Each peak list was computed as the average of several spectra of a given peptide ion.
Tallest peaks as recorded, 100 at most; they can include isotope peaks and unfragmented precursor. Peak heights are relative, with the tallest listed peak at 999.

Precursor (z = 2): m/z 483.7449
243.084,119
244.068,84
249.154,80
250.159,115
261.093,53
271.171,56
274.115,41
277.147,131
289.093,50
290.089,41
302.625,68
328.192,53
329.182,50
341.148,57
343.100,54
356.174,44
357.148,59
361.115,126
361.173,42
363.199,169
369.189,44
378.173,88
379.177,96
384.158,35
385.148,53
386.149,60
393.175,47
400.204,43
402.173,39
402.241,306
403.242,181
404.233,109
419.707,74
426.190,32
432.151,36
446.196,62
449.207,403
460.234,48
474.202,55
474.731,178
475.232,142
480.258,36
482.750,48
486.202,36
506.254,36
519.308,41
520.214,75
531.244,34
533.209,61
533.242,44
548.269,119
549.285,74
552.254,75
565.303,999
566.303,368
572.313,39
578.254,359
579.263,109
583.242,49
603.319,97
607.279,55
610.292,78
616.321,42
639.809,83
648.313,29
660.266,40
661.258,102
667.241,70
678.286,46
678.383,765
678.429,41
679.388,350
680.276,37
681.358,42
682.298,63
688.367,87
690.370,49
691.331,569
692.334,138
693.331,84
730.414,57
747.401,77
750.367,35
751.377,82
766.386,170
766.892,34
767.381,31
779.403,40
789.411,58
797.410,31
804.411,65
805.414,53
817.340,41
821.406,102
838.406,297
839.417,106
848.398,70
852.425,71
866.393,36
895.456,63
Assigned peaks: a2 at 261.093, y2-NH3 at 271.171, b2 at 289.093, y3-NH3 at 328.192, b3-H2O at 384.158, b3-NH3 at 385.148, b3 at 402.173, y4 at 402.241, y4 iso1 at 403.242, y7 2+ at 419.707, precursor-H2O 2+ at 474.731, precursor-H2O 2+ iso1 at 475.232, y5-NH3 at 548.269, y5 at 565.303, y5 iso1 at 566.303, b6-H2O at 661.258, y6 at 678.383, y6 iso1 at 679.388, y7 at 838.406, y7 iso1 at 839.417
Best candidate: QC[+57.0215]IYGGLR - near certain
Molecular formula: C41H67N13O12S
Bond coverage: 4 of 7
Order not fixed by the main ion series: G5-R8

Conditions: The sample comes from Zea mays. MS/MS fragmentation: CID.